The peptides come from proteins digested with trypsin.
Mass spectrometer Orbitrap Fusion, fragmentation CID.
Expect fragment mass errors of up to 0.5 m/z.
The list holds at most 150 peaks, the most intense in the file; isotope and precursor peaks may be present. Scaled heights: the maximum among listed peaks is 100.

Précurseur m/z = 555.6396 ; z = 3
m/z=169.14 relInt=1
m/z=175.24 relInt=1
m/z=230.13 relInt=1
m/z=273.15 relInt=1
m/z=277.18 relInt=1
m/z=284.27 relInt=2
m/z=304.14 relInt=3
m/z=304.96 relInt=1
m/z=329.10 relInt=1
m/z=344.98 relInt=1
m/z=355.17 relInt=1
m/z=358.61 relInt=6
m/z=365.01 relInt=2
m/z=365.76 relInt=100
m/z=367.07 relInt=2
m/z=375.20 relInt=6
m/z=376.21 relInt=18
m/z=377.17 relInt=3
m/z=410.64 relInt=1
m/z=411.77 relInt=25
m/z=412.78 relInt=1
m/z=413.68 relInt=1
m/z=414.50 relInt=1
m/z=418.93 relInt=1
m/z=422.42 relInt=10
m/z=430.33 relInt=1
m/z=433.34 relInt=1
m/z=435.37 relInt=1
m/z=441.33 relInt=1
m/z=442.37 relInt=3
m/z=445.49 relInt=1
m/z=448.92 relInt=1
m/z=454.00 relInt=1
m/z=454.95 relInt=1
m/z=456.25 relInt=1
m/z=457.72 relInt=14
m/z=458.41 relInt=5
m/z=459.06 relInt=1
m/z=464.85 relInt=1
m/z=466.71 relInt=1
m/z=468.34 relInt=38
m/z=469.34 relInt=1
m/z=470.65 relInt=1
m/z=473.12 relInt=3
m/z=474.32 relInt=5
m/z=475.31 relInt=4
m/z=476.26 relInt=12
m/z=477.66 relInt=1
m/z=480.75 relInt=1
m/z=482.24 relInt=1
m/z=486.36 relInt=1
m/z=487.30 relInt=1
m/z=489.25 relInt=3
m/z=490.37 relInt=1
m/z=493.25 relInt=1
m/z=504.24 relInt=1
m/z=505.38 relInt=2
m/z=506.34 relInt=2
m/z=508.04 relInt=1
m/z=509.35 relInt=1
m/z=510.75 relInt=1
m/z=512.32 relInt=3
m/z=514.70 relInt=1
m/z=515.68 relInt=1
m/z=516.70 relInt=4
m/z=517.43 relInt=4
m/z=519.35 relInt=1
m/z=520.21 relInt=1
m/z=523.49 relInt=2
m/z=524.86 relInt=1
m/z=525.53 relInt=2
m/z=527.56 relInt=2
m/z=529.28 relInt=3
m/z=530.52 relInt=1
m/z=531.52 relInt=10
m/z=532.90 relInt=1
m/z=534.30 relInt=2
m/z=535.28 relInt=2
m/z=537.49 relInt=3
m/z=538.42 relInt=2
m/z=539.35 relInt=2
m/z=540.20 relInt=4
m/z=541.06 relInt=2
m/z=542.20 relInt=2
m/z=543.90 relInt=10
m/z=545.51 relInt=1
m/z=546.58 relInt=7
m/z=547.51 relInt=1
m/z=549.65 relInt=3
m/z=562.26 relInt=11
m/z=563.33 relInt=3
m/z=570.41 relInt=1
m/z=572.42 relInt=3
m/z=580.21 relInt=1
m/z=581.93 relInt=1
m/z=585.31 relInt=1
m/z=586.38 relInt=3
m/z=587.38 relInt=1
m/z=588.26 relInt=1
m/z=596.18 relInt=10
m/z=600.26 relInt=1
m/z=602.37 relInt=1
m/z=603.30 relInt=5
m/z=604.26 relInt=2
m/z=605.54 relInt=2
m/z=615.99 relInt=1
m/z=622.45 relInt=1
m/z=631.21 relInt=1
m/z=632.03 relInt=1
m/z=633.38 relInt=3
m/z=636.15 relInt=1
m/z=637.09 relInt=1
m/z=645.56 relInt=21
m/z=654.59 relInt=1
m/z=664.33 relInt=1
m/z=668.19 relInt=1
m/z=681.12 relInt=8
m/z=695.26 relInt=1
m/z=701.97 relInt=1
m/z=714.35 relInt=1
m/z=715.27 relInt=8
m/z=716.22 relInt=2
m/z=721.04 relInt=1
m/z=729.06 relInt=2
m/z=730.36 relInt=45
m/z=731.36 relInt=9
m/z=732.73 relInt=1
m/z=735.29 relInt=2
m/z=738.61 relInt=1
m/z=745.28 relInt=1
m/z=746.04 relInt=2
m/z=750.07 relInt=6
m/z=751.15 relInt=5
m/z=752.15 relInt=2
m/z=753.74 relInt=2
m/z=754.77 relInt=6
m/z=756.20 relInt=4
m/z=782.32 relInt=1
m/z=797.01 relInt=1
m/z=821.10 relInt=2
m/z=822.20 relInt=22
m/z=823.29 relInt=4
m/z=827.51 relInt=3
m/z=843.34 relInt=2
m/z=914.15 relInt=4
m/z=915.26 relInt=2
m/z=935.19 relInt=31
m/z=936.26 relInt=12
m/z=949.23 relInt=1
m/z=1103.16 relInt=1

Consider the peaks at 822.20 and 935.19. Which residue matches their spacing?
With a residue mass of 113.08, leucine or isoleucine (L/I) matches the gap of 112.99.

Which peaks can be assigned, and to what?
376.21 -> y1 +K[+229.1629], 562.26 -> y2 +W, 633.38 -> y3 +A, 730.36 -> y4 +P, 365.76 -> y4^2+, 843.34 -> y5 +L, 422.42 -> y5^2+, 457.72 -> y6^2+ +A, 596.18 -> y8^2+ +YN, 474.32 -> b2 +[+229.1629]-DE, 822.20 -> b5 +YNA, 411.77 -> b5^2+, 935.19 -> b6 +L, 468.34 -> b6^2+, 516.70 -> b7^2+ +P, 645.56 -> b9^2+ +AW, 377.17 -> y1 isotope, 563.33 -> y2 isotope, 731.36 -> y4 isotope, 823.29 -> b5 isotope, 936.26 -> b6 isotope

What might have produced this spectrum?
[+229.1629]-DEYNALPAWK[+229.1629]
Conf.: 0.99

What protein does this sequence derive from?
Supervillin (SVIL, O95425), residues 2194 to 2203.

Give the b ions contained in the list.
b2, b5, b6, b7 and b9.

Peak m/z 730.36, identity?
The peak at m/z 730.36 belongs to y4, i.e. the last 4 residues (PAWK), charge 1+.

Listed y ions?
y1, y2, y3, y4, y5, y6 and y8.